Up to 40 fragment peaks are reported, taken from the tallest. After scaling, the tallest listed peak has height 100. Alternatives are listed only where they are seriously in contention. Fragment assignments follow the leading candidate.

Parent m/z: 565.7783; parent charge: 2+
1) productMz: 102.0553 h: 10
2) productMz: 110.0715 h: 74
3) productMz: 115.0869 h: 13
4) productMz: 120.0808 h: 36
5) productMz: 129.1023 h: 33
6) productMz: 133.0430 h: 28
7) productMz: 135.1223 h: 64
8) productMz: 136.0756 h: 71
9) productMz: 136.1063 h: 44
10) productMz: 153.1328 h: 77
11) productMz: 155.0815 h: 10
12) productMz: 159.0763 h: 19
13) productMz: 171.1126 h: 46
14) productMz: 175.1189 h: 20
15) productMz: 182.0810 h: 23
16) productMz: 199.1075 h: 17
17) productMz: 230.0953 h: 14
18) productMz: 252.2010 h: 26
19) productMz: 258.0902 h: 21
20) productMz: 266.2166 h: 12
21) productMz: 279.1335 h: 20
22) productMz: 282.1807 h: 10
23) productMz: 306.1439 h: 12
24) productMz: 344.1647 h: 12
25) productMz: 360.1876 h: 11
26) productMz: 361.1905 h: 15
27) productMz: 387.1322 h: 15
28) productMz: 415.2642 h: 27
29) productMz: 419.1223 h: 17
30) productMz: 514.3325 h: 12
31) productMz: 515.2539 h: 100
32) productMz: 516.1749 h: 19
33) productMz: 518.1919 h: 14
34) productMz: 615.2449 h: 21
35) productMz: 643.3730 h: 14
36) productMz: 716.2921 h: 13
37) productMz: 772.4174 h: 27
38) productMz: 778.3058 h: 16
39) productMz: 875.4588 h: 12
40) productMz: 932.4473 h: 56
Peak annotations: 153.13 y1, 252.20 y2, 415.26 y3, 514.33 y4, 643.37 y5, 772.42 y6, 932.45 y7, 515.25 y8^2, 199.11 b2, 716.29 b6, 135.12 y1-18, 136.11 y1-17, 171.11 a2, 230.10 int PC[Carbamidomethyl]-28, 258.09 int PC[Carbamidomethyl], 387.13 int PC[Carbamidomethyl]E, 419.12 int C[Carbamidomethyl]EE, 516.17 int PC[Carbamidomethyl]EE, 518.19 int C[Carbamidomethyl]EEV, 615.24 int PC[Carbamidomethyl]EEV, 778.31 int PC[Carbamidomethyl]EEVY, 102.06 immonium E, 133.04 immonium C(cam), 136.08 immonium Y
Peptide: TPC[Carbamidomethyl]EEVYVK[Label:13C(6)] (high)
Formula: C43[13C]6H77N11O17S
Mass error: -0.0 ppm
Explained intensity: 70%
From protein: Filamin-C (Flnc, Q8VHX6)
Taxon: Mus musculus
Precursor neutral mass: 1129.542 Da
Order not shown by the fragments: none

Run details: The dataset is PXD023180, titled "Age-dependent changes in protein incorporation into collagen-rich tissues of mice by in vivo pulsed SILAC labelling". The biological source of the sample is Mus musculus. Sample conditions: treatment: pulsed SILAC heavy lysine diet. The protease here was trypsin. Dissociation method: HCD.